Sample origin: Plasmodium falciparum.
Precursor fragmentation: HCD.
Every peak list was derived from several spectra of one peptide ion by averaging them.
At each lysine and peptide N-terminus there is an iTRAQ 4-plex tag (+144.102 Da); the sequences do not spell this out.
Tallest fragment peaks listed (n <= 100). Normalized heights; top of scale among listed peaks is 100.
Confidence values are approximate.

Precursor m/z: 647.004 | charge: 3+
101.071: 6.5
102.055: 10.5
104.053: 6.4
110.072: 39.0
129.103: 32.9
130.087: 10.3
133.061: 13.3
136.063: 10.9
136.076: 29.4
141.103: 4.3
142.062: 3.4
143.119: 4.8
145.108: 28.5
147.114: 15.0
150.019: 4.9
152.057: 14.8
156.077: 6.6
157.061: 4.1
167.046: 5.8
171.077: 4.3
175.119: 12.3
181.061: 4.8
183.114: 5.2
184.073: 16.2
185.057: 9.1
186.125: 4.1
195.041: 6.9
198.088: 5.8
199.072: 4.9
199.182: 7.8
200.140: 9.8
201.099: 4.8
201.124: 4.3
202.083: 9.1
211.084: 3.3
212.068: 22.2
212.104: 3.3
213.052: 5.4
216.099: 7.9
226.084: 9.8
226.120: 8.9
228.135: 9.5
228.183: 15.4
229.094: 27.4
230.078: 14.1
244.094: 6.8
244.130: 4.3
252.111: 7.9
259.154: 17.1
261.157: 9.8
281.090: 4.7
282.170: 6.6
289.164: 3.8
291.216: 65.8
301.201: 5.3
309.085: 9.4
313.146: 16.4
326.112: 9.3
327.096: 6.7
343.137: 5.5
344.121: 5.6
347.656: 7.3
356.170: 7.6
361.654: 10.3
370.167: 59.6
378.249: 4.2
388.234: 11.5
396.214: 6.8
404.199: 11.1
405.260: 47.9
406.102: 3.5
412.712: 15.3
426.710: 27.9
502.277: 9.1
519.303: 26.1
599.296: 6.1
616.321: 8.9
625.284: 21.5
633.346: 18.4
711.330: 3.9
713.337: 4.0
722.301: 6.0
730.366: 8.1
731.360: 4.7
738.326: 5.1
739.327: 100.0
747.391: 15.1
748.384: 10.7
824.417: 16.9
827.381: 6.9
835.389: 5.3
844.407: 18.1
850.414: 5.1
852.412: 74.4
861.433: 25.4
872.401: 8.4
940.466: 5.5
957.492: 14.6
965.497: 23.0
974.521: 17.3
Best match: HNNDNIIINNNNNK 99%
Modifications: only the fixed ones | Theoretical neutral mass: 1937.9911 Da | From protein: Eukaryotic translation initiation factor 2-alpha kinase PK4 (PK4, C6KTB8)
Peak labels: 291.216: y1; 405.260: y2; 519.303: y3; 633.346: y4; 747.391: y5; 861.433: y6; 974.521: y7; 282.170: b1; 396.214: b2; 625.284: b4; 313.146: b4++; 739.327: b5; 370.167: b5++; 852.412: b6; 426.710: b6++; 965.497: b7; 388.234: y2-NH3; 502.277: y3-NH3; 616.321: y4-NH3; 730.366: y5-NH3; 844.407: y6-NH3; 957.492: y7-NH3; 722.301: b5-NH3; 361.654: b5-NH3++; 835.389: b6-NH3; 711.330: a5; 824.417: a6; 200.140: int(NI-CO); 201.099: int(NN-CO); 202.083: int(ND-CO); 228.135: int(NI); 229.094: int(NN); 230.078: int(ND); 343.137: int(NNN); 344.121: int(NND); 110.072: imm H; 145.108: cleaved tag; 731.360: y5-NH3 iso1; 748.384: y5 iso1